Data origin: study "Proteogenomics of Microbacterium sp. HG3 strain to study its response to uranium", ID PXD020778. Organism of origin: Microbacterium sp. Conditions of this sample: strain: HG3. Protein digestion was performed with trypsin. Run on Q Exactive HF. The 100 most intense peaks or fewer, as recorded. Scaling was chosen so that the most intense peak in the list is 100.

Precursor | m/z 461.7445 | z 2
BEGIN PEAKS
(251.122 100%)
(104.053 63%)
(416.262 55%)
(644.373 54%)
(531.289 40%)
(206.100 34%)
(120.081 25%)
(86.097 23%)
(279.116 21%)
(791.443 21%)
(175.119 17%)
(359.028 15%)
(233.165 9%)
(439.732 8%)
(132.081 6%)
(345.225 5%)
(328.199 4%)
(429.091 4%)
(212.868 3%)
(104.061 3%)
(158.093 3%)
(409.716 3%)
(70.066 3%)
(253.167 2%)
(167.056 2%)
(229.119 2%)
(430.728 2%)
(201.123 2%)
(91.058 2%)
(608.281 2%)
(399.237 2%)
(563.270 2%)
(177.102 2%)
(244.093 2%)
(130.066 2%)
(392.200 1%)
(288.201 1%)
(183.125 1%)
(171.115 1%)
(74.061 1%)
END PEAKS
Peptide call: MFLDAGIR
Posterior probability: 99%
Molecular formula: C41H67N11O11S | Error: +0.2 ppm | Intensity explained: 81% | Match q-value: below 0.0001 | Protein match: UDP-N-acetylmuramate--L-alanine ligase (murC, A0AAD3X627) | Residues: 33-40 | Residues whose order the peaks leave open: none
Peak annotations: 175.119 y1, 288.201 y2, 345.225 y3, 416.262 y4, 531.289 y5, 644.373 y6, 791.443 y7, 279.116 b2, 392.200 b3, 158.093 y1-NH3, 328.199 y3-NH3, 399.237 y4-NH3, 251.122 a2, 171.115 GI internal, 201.123 LD-CO internal, 229.119 LD internal, 244.093 DAG internal, 86.097 imm. L/I, 104.053 imm. M, 120.081 imm. F